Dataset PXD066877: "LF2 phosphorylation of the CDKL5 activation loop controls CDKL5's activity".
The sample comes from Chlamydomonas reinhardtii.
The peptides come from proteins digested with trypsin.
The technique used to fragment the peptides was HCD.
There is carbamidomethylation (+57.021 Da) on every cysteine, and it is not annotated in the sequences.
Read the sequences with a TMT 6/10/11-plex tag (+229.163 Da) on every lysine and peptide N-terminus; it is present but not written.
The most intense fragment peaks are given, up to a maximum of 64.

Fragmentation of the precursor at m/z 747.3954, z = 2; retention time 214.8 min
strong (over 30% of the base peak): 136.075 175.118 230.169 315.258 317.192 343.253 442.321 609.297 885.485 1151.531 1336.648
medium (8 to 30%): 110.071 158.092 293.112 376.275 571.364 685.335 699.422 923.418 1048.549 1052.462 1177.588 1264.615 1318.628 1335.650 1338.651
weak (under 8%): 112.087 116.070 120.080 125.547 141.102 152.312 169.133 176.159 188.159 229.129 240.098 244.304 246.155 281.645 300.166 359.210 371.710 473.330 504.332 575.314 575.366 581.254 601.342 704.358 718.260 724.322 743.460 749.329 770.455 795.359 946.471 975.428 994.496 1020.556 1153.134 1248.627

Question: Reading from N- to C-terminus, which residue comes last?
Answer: Residue: arginine (R).

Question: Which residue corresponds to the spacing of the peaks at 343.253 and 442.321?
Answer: Subtraction gives 99.068, which matches the residue mass of valine (V) (99.068).

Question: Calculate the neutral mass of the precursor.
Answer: 1492.776 Da, calculated as (m/z − 1.00728) × 2.

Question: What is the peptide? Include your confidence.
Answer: LVEQADYEAAR [very strong, 99%]

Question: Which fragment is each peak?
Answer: {"R-NH3 immonium": 112.087, "Y immonium": 136.075, "y1-NH3+": 158.092, "y1+": 175.118, "y2-NH3+": 229.129, "intact tag": 230.169, "y2+": 246.155, "int. YE": 293.112, "y3-NH3+": 300.166, "a1+": 315.258, "y3+": 317.192, "b1+": 343.253, "b2+": 442.321, "b3+": 571.364, "y5+": 609.297, "b4+": 699.422, "y6+": 724.322, "b5+": 770.455, "y7+": 795.359, "b6+": 885.485, "y8+": 923.418, "a7+": 1020.556, "b7+": 1048.549, "y9+": 1052.462, "y10+": 1151.531, "b8+": 1177.588, "b9+": 1248.627}

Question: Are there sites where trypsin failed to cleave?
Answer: The peptide contains none.

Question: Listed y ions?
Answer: y1, y2, y3, y5, y6, y7, y8, y9 and y10.

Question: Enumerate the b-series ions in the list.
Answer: b1, b2, b3, b4, b5, b6, b7, b8 and b9.

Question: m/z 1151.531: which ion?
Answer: What appears at m/z 1151.531 is y10+, namely the last 10 residues (VEQADYEAAR), charge 1+.